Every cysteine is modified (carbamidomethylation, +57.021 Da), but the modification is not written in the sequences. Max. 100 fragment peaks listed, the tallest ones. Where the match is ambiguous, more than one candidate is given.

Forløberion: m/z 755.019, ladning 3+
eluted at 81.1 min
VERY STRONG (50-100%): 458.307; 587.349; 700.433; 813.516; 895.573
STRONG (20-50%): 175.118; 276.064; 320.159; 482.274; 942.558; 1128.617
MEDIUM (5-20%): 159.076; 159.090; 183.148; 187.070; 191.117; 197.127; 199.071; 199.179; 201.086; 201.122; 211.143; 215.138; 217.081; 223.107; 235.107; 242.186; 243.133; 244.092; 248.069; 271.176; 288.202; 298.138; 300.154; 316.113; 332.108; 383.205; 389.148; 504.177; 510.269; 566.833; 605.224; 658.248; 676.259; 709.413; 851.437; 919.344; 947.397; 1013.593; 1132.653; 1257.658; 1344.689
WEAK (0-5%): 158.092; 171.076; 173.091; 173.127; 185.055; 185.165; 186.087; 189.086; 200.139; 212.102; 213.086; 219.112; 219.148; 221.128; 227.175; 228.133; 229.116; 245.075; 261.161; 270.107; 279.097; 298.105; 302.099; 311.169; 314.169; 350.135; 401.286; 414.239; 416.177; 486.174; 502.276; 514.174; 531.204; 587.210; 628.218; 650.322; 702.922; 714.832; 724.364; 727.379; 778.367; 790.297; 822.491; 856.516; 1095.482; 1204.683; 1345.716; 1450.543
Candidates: {"DCIDTANESEDAEIIEGLLR": "99%"}
Modifications: only the fixed ones | Theoretical neutral mass: 2262.0322 Da | Intensity explained: 63% | Bond coverage: 18 of 19 | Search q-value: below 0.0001 | Protein: Clathrin heavy chain (PTTT1_LOCUS16093, A0A8J9S6R4) | Species: Phaeodactylum tricornutum | Observed mass: 2262.035 Da
Fragment matches: y(6) = 700.433; y(4) = 458.307; y(5) = 587.349; y(7) = 813.516; b(2) = 276.064; y(1) = 175.118; y(8) = 942.558; y(10) = 1128.617; y(2) = 288.202; y(9) = 1013.593; b(3) = 389.148; int(DT) = 217.081; b(8) = 919.344; int(II-CO) = 199.179; int(DT-H2O) = 199.071; int(DA) = 187.070; int(EI) = 243.133; int(NE) = 244.092; int(ID-CO) = 201.122; int(IEG) = 300.154; int(SED) = 332.108; a(2) = 248.069; int(DA-CO) = 159.076; b(6)-H2O = 658.248; b(4) = 504.177; int(EI-CO) = 215.138; b(5) = 605.224; y(2)-NH3 = 271.176; y(12) = 1344.689; int(AE) = 201.086; y(11) = 1257.658; b(6) = 676.259; int(EDA) = 316.113; y(1)-NH3 = 158.092; int(TA) = 173.091; int(DT-CO) = 189.086; int(ED) = 245.075; int(II) = 227.175; int(AEI) = 314.169; b(7) = 790.297; int(ID) = 229.116; y(3) = 401.286; int(AN) = 186.087; b(5)-H2O = 587.210; int(TANE) = 416.177

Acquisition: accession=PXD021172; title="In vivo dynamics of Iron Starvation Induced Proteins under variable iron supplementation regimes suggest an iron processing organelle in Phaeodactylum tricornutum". Species: Phaeodactylum tricornutum. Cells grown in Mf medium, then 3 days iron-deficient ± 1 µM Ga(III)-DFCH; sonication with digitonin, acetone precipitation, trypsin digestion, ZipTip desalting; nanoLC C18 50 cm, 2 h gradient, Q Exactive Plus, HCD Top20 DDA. Sample conditions: material: cells. Protease for the digest: trypsin. The mass spectrometer was Q Exactive Plus.